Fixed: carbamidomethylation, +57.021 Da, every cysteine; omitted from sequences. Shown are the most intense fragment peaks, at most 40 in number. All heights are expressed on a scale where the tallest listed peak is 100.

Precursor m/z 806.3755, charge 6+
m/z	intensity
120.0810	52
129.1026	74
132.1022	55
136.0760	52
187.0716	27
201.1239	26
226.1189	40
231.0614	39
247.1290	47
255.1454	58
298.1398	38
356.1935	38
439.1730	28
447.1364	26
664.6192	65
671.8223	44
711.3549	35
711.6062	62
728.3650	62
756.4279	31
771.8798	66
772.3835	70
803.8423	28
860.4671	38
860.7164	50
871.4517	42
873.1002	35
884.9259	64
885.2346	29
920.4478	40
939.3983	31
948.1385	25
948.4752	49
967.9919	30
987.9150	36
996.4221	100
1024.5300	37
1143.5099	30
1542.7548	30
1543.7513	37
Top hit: DWHTNEDTWQRHAAENPQCYFVLSVKGKEFCQN[+0.9840]SITVTHV
ID confidence: probable
Chemical formula: C212H310N60O67S2 | Calculated monoisotopic mass: 4832.2136 Da | Mass error: -0.9 ppm | Backbone bonds with an ion: 11 of 39 | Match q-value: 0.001 | Precursor neutral mass: 4832.209 Da | Residues the ladder does not order: D1-H3, T4-H12, A13-E15, P17-Q18, C19-V22, S24-Q32, S34-V37, H39-V40
Peaks accounted for: b16(2+) (996.4221); b16(3+) (664.6192); y2 (255.1454); imm(Y) (136.0760); imm(F) (120.0810); y24(3+) isotope (948.4752); y8 (871.4517); y3 (356.1935); y18(2+) (1024.5300); b16-NH3(2+) (987.9150); y22(3+) (873.1002); y7 (756.4279); b15(2+) (939.3983); y17(2+) (967.9919); b12(2+) (803.8423); b3 (439.1730); y24(3+) (948.1385)

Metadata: Peptides were generated by digestion with Asp-N. Peptides were fragmented with HCD and the spectra were recorded on Orbitrap Exploris 480.